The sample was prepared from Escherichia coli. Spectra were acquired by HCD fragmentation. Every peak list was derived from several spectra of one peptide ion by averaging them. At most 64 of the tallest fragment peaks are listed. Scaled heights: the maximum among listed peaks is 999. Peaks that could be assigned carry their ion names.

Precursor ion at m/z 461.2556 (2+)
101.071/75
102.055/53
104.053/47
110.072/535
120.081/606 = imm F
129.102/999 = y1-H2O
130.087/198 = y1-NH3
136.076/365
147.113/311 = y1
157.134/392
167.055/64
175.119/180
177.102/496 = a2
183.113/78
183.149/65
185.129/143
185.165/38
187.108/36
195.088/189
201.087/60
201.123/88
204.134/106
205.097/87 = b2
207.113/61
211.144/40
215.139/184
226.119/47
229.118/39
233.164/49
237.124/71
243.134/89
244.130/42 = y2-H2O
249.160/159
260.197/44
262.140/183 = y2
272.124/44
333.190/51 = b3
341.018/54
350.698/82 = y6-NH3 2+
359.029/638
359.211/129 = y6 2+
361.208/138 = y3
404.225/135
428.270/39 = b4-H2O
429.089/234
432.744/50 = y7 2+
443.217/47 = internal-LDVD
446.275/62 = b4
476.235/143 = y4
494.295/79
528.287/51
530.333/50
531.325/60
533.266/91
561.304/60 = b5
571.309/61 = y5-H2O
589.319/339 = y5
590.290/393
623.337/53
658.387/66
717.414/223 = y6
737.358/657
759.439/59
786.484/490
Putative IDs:
1) GFKLDVDK (prob. 99%)
PTMs: none; Elemental formula: C42H68N10O13; Calculated mass: 920.4967 Da; Matched intensity: 40%; Cleavages seen: 7 of 7; Organism: Escherichia coli; Residues whose order the peaks leave open: none